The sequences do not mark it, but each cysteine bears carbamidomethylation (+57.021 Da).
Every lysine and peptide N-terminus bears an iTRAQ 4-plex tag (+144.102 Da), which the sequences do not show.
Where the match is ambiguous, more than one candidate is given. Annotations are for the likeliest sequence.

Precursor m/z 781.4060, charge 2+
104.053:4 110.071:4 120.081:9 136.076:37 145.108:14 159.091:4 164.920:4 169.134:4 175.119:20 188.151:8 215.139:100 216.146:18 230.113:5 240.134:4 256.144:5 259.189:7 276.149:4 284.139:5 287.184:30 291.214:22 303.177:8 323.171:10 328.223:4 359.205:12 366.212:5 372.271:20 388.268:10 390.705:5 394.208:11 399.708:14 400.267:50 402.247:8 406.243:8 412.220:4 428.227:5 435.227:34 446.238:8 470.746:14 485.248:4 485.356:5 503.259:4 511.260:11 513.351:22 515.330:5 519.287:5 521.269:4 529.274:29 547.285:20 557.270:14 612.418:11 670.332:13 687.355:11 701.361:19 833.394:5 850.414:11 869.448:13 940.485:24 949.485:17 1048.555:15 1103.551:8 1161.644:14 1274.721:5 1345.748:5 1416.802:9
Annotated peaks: 215.139 = y2, 328.223 = y3, 359.205 = b2, 446.238 = b3, 547.285 = b4, 701.361 = b6, 869.448 = b8, 940.485 = b9, 1103.551 = b10, 428.227 = b3-H2O, 529.274 = b4-H2O, 519.287 = a4, 240.134 = internal PAA, 323.171 = internal PGPA, 394.208 = internal PGPAA, 557.270 = internal PGPAAY, 104.053 = Imm-M, 136.076 = Imm-Y, 145.108 = tag ion
Peptide call: VDSTPGPAAYMLPV (0.99)
PTMs: only the fixed ones | Theoretical neutral mass: 1560.7980 Da | Bonds covered: 9 of 13 | Source protein: Ciliary microtubule associated protein 1A (Cimap1a, Q920N1) | Residues: 133-146 | Neutral mass: 1560.797 Da | Cleavage: one end was not made by the enzyme | Residues the ladder does not order: V1-D2, P5-G6, P7-A8, P13-V14

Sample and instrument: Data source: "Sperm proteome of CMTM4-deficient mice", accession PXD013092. The biological source of the sample is Mus musculus. Recorded for this sample: material: sperm; itraq mix: Cmtm4 knockout and wild type. Protease for the digest: trypsin. The mass spectrometer was Q Exactive.